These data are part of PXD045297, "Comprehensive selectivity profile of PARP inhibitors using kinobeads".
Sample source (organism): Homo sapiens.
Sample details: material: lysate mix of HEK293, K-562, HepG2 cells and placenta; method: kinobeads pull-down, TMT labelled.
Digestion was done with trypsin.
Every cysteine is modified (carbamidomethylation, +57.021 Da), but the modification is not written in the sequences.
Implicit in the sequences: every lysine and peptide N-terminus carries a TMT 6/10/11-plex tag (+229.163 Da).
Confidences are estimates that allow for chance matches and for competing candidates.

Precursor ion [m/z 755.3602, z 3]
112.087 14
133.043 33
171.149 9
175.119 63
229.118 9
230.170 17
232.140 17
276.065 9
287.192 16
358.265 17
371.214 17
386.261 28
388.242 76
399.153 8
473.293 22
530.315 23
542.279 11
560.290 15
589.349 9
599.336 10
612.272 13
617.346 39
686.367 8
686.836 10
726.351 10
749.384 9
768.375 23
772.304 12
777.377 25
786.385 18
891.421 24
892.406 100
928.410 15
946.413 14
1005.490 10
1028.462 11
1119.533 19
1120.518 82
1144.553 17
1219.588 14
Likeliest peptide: GVSGSCN(deam)IDVVCPEGDGRR, very high
Molecular formula: C87[13C]4H151N28[15N]O34S2
Monoisotopic mass: 2263.0524 Da
Precursor mass error: +2.8 ppm
Matched intensity: 89%
Protein's organism: Achromobacter lyticus
Residues whose order the peaks leave open: P13-E14, G15-D16, G17-R18
Identified fragments:
* 175.119 = y1
* 388.242 = y3
* 560.290 = y5
* 786.385 = y7
* 946.413 = y8
* 1144.553 = y10
* 686.836 = y12^2
* 287.192 = b1
* 386.261 = b2
* 473.293 = b3
* 530.315 = b4
* 617.346 = b5
* 777.377 = b6
* 892.406 = b7
* 1005.490 = b8
* 1120.518 = b9
* 1219.588 = b10
* 371.214 = y3-NH3
* 542.279 = y5-H2O
* 768.375 = y7-H2O
* 928.410 = y8-H2O
* 1028.462 = y9-NH3
* 599.336 = b5-H2O
* 358.265 = a2
* 589.349 = a5
* 749.384 = a6
* 229.118 = int N(deam)I
* 276.065 = int CN(deam)
* 399.153 = int PEGD
* 612.272 = int PEGDGR
* 112.087 = immonium R-NH3
* 133.043 = immonium C(cam)
* 230.170 = whole tag